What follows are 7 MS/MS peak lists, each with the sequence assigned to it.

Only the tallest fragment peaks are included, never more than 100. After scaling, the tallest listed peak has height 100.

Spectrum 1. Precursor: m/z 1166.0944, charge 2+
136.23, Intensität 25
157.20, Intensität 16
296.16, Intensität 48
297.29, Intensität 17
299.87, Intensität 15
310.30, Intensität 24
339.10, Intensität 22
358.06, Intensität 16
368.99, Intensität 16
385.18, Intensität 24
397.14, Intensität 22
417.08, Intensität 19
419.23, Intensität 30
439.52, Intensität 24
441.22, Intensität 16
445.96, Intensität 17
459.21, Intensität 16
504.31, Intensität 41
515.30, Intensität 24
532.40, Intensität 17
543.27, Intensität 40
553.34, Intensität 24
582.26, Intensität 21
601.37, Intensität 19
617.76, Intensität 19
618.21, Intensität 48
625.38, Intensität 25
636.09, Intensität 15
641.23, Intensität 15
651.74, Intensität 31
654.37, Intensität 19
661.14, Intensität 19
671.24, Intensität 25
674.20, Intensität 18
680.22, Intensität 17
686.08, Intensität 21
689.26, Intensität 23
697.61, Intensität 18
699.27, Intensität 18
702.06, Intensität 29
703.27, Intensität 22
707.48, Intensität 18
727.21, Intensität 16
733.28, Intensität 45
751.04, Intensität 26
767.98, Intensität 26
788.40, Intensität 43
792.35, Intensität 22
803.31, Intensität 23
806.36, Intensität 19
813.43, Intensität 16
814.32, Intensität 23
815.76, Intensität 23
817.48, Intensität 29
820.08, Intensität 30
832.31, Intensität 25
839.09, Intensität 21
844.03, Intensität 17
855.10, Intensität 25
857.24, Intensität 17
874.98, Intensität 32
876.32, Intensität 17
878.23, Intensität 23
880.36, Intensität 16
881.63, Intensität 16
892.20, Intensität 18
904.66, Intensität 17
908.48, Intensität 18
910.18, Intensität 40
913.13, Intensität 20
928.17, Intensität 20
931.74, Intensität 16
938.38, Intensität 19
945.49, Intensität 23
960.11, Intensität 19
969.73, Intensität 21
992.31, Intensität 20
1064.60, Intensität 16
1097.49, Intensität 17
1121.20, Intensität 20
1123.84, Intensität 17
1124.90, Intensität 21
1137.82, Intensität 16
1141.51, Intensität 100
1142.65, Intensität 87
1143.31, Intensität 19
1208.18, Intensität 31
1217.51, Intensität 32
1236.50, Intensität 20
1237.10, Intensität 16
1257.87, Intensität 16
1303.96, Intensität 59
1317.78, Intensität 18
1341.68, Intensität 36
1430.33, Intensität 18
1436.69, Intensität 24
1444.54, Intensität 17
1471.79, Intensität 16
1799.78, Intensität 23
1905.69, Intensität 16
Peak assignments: 618.21 -> y6 | 832.31 -> y8 +VD | 945.49 -> y9 +I | 1141.51 -> y11 +PV | 1341.68 -> y13 +TV | 1799.78 -> y17 | 385.18 -> b4 | 814.32 -> y8-H2O | 296.16 -> b3-H2O | 733.28 -> y7 or b7 | 1142.65 -> y11+i
Hits: {"EAIAFSNQETVPVIVDGNKGDK": "90%"}
Modified residues: none; Elemental formula: C101H163N27O36; Protein's organism: Trichodesmium erythraeum; Measured neutral mass: 2330.174 Da; Order not shown by the fragments: E1-A4, S6-E9, T10-V11, P12-V13, V15-D16, G17-K22

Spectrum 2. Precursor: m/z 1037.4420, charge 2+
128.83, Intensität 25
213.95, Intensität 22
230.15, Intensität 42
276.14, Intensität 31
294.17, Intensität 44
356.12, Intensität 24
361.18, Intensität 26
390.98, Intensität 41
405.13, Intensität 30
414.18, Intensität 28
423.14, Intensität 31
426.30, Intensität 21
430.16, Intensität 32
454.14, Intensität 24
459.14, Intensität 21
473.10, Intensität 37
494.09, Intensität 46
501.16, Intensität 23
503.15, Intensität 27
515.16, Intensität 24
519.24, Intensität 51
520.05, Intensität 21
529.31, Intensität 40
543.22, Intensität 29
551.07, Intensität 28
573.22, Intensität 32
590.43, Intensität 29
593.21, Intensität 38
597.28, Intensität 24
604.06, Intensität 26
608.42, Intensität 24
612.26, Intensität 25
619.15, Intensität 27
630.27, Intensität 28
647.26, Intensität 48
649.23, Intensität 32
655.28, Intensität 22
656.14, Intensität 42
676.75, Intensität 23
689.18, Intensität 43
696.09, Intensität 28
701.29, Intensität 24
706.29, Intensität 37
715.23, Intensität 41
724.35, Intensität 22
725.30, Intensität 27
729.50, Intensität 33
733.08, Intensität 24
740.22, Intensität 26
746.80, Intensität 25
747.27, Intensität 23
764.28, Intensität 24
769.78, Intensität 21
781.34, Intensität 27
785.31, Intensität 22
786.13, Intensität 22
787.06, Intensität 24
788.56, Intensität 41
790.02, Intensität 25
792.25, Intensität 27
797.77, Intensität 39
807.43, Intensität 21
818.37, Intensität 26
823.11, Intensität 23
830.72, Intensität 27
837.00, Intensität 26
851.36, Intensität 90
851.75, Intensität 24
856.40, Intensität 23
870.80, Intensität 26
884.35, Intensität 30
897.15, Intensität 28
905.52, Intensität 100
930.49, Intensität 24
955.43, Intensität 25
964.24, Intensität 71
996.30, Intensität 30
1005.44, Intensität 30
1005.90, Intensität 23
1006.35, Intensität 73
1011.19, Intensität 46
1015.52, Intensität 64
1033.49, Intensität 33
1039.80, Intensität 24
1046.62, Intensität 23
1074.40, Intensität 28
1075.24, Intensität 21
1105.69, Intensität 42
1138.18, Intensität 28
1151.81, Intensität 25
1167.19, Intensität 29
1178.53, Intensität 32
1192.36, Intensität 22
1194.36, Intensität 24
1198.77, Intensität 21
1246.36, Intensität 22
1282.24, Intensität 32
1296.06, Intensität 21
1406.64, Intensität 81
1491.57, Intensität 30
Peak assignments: 294.17 -> y2 +M(+15.99)K | 423.14 -> y3 +E | 494.09 -> y4 +A | 593.21 -> y5 +V | 781.34 -> y7 +ST | 1282.24 -> y12 | 519.24 -> b4 | 792.25 -> b6 +C(+57.02)I | 964.24 -> b8 +GD | 1192.36 -> b10 +EV | 647.26 -> b11²⁺ +T | 276.14 -> y2-H2O | 405.13 -> y3-H2O | 501.16 -> b4-H2O | 764.28 -> a6 or y7-NH3 | 520.05 -> b4+i
Hits: {"KC(+57.02)DDC(+57.02)IGDEVTSTVAEM(+15.99)K": "99%"}
Modified residues: carbamidomethylation on C2, carbamidomethylation on C5 and oxidation on M17; Elemental formula: C81H136N22O35S3; Protein's organism: Trichodesmium erythraeum; Measured neutral mass: 2072.869 Da; Order not shown by the fragments: K1-D4, C5-I6, G7-D8, E9-V10, S12-T13, M17-K18

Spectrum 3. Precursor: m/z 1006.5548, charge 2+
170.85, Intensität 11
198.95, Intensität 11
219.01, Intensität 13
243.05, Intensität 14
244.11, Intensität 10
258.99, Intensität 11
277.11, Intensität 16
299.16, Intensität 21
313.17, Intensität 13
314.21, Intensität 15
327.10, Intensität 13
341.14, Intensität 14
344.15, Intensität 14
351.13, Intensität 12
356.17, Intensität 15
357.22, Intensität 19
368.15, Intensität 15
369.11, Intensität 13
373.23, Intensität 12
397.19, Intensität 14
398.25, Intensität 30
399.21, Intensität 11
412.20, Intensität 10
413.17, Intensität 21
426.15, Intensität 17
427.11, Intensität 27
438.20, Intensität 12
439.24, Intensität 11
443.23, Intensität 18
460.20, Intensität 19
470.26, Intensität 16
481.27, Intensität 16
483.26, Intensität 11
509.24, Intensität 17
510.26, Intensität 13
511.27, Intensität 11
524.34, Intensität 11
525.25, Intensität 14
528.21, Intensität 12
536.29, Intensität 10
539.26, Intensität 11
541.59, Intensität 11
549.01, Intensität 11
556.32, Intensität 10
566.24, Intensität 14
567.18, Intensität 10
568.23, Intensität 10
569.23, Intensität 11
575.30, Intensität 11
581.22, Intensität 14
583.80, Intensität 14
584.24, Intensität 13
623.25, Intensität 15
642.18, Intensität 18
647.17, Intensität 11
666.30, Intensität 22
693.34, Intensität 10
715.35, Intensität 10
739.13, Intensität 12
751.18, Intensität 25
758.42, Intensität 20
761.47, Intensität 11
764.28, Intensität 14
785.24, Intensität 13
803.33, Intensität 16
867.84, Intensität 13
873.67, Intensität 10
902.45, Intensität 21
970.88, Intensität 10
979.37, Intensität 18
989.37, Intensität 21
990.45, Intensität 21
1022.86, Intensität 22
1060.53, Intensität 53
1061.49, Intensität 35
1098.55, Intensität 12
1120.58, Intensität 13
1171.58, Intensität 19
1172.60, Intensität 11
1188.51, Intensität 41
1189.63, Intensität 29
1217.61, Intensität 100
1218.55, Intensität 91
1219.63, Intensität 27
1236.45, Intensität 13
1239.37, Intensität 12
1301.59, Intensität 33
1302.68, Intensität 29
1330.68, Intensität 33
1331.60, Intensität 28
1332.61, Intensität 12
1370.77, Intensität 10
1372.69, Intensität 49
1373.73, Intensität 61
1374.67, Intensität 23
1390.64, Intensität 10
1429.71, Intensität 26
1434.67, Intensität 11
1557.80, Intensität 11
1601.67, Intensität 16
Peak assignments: 373.23 -> y3 +PTR | 460.20 -> y4 +S | 803.33 -> y7 +ETL | 902.45 -> y8 +V | 989.37 -> y9 +S | 1060.53 -> y10 +A | 1188.51 -> y11 +Q | 1301.59 -> y12 +L | 1372.69 -> y13 +A | 413.17 -> b4 | 356.17 -> y3-NH3 | 1171.58 -> y11-NH3 | 509.24 -> b5-H2O | 623.25 -> b6-NH3 | 693.34 -> b7-H2O | 1061.49 -> y10+i | 1172.60 -> y11-NH3+i | 1189.63 -> y11+i | 1302.68 -> y12+i
Hits: {"GILENIALQASVETLSPTR": "99%"}
Modified residues: none; Elemental formula: C87H150N24O30; Protein's organism: Trichodesmium erythraeum; Measured neutral mass: 2011.095 Da; Order not shown by the fragments: G1-E4, N5-I6, E13-L15, P17-R19

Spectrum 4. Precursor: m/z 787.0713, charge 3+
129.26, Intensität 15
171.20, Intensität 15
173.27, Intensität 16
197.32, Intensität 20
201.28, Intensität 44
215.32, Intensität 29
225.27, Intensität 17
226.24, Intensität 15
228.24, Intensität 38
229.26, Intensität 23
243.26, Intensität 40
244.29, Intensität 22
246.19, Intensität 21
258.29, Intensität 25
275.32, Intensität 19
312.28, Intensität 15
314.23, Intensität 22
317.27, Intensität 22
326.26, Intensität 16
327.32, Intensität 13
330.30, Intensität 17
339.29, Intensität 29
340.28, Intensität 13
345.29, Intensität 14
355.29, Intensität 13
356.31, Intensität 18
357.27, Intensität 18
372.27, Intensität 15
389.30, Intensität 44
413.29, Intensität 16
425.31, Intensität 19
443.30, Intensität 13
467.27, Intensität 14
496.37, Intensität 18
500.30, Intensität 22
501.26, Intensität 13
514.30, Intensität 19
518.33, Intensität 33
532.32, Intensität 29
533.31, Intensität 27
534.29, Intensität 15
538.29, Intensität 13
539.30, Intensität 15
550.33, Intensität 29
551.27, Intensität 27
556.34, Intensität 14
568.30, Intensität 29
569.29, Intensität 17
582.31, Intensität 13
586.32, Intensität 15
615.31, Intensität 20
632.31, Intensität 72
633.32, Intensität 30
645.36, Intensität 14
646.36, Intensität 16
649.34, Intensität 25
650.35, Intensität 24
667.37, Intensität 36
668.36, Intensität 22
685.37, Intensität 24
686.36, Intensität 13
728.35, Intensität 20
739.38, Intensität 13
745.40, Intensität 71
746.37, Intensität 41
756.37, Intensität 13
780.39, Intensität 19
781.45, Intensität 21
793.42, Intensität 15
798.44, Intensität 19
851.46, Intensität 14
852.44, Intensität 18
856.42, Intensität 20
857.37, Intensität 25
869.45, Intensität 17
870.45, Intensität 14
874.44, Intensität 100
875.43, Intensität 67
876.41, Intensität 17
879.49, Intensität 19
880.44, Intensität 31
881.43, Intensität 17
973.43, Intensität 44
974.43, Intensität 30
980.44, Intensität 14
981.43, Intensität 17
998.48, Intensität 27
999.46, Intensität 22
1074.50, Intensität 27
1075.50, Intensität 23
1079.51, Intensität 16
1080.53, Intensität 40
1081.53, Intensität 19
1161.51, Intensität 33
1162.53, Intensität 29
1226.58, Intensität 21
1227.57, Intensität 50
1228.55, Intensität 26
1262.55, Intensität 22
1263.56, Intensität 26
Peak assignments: 275.32 -> y2 +QK | 389.30 -> y3 +N | 518.33 -> y4 +E | 632.31 -> y5 +N | 745.40 -> y6 +L | 874.44 -> y7 +E | 973.43 -> y8 +V | 1074.50 -> y9 +T | 1161.51 -> y10 +S | 1262.55 -> y11 +T | 243.26 -> b2 +EL | 586.32 -> b5 +NQT | 685.37 -> b6 +V | 798.44 -> b7 +L | 869.45 -> b8 +A | 998.48 -> b9 +E | 615.31 -> y5-NH3 | 728.35 -> y6-NH3 | 857.37 -> y7-NH3 | 467.27 -> b4-H2O | 568.30 -> b5-H2O | 667.37 -> b6-H2O | 780.39 -> b7-H2O | 851.46 -> b8-H2O | 852.44 -> b8-NH3 | 980.44 -> b9-H2O | 633.32 -> y5+i | 686.36 -> b6+i | 746.37 -> y6+i | 875.43 -> y7+i | 974.43 -> y8+i | 999.46 -> b9+i | 1162.53 -> y10+i
Hits: {"ELNQTVLAEVTSTVELNENQK": "99%"}
Modified residues: none; Elemental formula: C99H167N27O39; Protein's organism: Trichodesmium erythraeum; Measured neutral mass: 2358.192 Da; Order not shown by the fragments: E1-L2, N3-T5, Q20-K21

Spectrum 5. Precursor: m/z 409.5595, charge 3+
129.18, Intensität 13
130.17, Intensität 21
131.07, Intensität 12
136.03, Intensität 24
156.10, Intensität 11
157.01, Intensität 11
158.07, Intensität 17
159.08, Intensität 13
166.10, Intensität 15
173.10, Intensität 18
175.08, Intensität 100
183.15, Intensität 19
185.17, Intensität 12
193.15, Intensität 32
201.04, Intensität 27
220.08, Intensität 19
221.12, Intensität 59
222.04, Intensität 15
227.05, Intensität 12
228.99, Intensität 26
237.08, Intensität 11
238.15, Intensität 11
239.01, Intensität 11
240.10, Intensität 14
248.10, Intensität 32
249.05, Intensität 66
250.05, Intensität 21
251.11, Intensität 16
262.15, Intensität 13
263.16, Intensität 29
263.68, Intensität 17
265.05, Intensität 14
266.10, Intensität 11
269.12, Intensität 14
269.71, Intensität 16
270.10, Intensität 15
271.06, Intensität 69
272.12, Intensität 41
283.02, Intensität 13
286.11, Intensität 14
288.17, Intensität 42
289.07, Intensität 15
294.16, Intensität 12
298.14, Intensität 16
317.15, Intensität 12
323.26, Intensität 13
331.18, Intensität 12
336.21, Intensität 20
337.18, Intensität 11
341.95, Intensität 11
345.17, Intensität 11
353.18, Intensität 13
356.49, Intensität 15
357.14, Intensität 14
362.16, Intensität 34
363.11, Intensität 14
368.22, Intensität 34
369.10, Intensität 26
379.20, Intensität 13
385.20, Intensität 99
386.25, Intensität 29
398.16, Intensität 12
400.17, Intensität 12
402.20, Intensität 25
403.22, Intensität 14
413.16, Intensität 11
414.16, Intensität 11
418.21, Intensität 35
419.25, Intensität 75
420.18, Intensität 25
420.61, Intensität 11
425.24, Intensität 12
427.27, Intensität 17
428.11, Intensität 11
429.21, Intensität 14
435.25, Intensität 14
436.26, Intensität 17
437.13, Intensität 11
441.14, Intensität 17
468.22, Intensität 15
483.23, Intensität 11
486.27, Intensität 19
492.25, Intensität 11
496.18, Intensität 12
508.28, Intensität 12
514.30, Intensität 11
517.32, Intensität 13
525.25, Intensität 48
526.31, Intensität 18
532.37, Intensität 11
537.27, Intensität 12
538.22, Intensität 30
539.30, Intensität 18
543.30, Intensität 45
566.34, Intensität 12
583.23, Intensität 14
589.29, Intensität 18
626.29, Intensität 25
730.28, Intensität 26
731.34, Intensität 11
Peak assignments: 175.08 -> y1 +R | 288.17 -> y2 +I | 385.20 -> y3 +P | 193.15 -> y3²⁺ | 486.27 -> y4 +T | 543.30 -> y5 +G | 379.20 -> b3 +QHL | 436.26 -> b4 +G | 583.23 -> b5 +F | 418.21 -> b4-H2O | 362.16 -> b7-H2O²⁺ or b3-NH3 | 386.25 -> y3+i
Hits: {"QHLGFTGTPIR": "99%"}
Modified residues: none; Elemental formula: C55H87N17O15; Protein's organism: Trichodesmium erythraeum; Measured neutral mass: 1225.657 Da; Order not shown by the fragments: Q1-L3

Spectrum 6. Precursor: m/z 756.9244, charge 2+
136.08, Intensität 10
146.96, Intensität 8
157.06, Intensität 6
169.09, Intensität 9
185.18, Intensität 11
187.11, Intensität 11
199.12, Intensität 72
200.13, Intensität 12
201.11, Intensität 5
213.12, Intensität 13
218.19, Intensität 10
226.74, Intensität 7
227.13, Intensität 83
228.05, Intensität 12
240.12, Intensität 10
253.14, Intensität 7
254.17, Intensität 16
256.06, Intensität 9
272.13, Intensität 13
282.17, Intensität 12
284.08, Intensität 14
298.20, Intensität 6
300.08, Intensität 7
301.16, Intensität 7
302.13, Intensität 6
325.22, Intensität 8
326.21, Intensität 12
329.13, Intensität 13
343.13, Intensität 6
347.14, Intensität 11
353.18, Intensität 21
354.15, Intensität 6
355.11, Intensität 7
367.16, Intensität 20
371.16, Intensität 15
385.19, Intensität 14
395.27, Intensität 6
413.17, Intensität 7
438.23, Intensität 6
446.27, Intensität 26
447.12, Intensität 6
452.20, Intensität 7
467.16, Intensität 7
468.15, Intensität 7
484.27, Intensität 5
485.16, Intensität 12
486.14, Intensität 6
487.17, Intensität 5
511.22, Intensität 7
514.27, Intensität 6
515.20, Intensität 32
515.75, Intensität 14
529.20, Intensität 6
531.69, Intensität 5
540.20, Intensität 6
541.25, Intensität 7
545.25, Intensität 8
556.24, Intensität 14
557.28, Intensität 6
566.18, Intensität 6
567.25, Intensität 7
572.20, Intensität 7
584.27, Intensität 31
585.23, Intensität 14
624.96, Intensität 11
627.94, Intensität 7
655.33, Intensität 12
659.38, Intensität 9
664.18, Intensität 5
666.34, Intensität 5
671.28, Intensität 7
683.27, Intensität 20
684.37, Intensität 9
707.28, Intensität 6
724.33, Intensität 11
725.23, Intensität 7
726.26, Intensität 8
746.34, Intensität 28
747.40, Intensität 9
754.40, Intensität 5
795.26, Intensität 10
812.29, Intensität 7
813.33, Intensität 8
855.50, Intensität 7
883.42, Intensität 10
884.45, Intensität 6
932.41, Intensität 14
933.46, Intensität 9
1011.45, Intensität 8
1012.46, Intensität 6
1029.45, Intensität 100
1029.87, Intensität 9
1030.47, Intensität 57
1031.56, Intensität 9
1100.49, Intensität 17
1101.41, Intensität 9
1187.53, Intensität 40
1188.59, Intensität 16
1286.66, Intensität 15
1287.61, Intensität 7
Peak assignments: 146.96 -> y1 +K | 218.19 -> y2 +A | 347.14 -> y3 +E | 446.27 -> y4 +V | 545.25 -> y5 +V | 659.38 -> y6 +N | 746.34 -> y7 +S | 932.41 -> y8 +W | 1029.45 -> y9 +P | 515.20 -> y9²⁺ | 1100.49 -> y10 +A | 1187.53 -> y11 +S | 1286.66 -> y12 +V | 227.13 -> b2 +IL | 326.21 -> b3 +V | 413.17 -> b4 +S | 484.27 -> b5 +A | 329.13 -> y3-H2O | 1011.45 -> y9-H2O | 395.27 -> b4-H2O | 199.12 -> a2 | 298.20 -> a3 | 385.19 -> a4 | 447.12 -> y4+i | 747.40 -> y7+i | 933.46 -> y8+i | 1101.41 -> y10+i | 1188.59 -> y11+i | 1287.61 -> y12+i
Hits: {"ILVSAPWSNVVEAK": "99%"}
Modified residues: none; Elemental formula: C70H113N17O20; Protein's organism: Trichodesmium erythraeum; Measured neutral mass: 1511.834 Da; Order not shown by the fragments: none

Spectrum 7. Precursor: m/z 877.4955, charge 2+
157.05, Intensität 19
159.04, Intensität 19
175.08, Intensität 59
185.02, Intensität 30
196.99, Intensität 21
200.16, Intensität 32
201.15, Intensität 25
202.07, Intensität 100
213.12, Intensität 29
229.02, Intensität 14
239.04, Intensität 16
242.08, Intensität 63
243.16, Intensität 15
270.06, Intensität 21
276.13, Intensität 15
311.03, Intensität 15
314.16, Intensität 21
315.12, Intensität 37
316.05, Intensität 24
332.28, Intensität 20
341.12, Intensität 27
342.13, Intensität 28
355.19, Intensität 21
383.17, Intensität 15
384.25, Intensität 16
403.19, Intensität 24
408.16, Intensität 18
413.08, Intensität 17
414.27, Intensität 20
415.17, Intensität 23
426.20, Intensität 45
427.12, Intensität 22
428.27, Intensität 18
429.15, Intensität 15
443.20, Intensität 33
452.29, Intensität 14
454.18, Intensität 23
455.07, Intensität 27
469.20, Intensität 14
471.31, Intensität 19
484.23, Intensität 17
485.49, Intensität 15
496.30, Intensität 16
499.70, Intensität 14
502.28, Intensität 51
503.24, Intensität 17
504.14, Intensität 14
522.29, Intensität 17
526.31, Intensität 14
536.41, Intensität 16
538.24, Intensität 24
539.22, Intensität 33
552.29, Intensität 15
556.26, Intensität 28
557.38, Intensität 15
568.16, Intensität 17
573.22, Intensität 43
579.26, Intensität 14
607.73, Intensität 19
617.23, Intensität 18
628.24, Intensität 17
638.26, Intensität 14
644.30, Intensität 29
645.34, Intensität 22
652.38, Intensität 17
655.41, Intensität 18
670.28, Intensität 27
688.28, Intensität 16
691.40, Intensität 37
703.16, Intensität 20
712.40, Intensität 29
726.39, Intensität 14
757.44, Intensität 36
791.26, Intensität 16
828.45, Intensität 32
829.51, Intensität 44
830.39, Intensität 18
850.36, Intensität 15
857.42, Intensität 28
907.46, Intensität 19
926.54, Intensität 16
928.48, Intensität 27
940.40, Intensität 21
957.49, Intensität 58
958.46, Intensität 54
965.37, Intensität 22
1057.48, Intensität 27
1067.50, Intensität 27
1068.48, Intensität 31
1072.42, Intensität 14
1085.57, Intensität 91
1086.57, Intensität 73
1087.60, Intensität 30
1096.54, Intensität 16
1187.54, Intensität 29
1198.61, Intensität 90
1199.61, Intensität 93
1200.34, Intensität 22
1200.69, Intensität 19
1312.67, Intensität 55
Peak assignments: 175.08 -> y1 +R | 403.19 -> y3 +ID | 502.28 -> y4 +V | 573.22 -> y5 +A | 644.30 -> y6 +A | 757.44 -> y7 +L | 828.45 -> y8 +A | 957.49 -> y9 +E | 1085.57 -> y10 +Q | 1198.61 -> y11 +L | 202.07 -> b2 +SN | 315.12 -> b3 +L | 443.20 -> b4 +Q | 556.26 -> b5 +L | 926.54 -> b8 +LQE | 157.05 -> y1-H2O | 484.23 -> y4-H2O | 185.02 -> b2-NH3 | 426.20 -> b4-NH3 | 538.24 -> b5-H2O | 539.22 -> b5-NH3 | 652.38 -> b6-NH3 | 415.17 -> a4 | 503.24 -> y4+i | 1086.57 -> y10+i
Hits: {"SNLQLLQEALAAVIDR": "99%"}
Modified residues: none; Elemental formula: C76H132N22O25; Protein's organism: Trichodesmium erythraeum; Measured neutral mass: 1752.976 Da; Order not shown by the fragments: S1-N2, I14-D15

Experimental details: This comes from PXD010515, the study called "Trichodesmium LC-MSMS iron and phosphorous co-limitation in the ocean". Sample organism: Trichodesmium erythraeum IMS101. Sample conditions: strain: IMS101. Proteins were proteolysed with trypsin. Recorded on Orbitrap Fusion. Fragment m/z values are accurate only to about 0.5.